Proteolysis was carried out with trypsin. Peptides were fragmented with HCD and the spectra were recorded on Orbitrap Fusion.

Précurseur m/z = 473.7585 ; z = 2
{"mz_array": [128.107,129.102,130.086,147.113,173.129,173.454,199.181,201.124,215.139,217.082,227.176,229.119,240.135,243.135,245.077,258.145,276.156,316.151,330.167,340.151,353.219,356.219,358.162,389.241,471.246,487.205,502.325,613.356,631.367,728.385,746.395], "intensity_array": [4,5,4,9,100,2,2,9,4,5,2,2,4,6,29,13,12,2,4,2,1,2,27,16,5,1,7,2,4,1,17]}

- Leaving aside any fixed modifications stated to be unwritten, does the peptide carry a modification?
  No modifications to list.

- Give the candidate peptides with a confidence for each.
  SLDEILEK (firm, 99%)

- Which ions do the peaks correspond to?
  * 129.102 = y1-H2O
* 130.086 = y1-NH3
* 147.113 = y1
* 173.129 = a2
* 199.181 = int. IL-CO
* 201.124 = b2
* 215.139 = int. EI-CO
* 217.082 = int. DE-CO
* 227.176 = int. IL
* 229.119 = int. LD
* 243.135 = int. EI
* 245.077 = int. DE
* 258.145 = y2-H2O
* 276.156 = y2
* 316.151 = b3
* 340.151 = int. LDE-H2O
* 356.219 = int. EIL
* 358.162 = int. LDE
* 389.241 = y3
* 471.246 = int. LDEI
* 502.325 = y4
* 613.356 = y5-H2O
* 631.367 = y5
* 728.385 = y6-H2O
* 746.395 = y6